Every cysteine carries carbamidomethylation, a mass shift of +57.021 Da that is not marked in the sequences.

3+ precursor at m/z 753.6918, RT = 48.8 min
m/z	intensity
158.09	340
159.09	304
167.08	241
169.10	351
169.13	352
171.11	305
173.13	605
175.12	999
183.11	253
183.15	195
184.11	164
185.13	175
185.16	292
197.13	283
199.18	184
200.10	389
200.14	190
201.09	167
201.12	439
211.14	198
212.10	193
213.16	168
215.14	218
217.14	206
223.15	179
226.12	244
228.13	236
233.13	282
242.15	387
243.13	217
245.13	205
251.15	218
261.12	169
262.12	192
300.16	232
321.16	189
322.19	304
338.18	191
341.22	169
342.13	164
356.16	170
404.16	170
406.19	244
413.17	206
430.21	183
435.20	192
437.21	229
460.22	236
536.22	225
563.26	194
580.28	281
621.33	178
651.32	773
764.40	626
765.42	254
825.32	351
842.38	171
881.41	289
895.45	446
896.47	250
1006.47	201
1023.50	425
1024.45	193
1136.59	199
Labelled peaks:
m/z 158.09: y1-NH3
m/z 175.12: y1
m/z 321.16: y2-NH3
m/z 338.18: y2
m/z 341.22: internal-QVI
m/z 435.20: y3-NH3
m/z 536.22: b5
m/z 563.26: y4-NH3
m/z 580.28: y4
m/z 651.32: y5
m/z 764.40: y6
m/z 825.32: b8
m/z 895.45: y7
m/z 1006.47: y8-NH3
m/z 1023.50: y8
m/z 1136.59: y9
Proposed sequence: MPYSGMTGAQVIQMLAQNYR (confidence 99%)
Modified residues: none | Precursor mass error: -4.9 ppm | Share of listed intensity explained: 33% | Source protein: Tyrosine-protein kinase FRK (FRK, P42685) | Species: Homo sapiens | Order taken from the database: M1-G5, M6-G8, A9-V11, Q17-N18

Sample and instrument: Sample species: Homo sapiens. Conditions of this sample: material: urinary exosomes. The protease here was trypsin. The fragmentation method was HCD.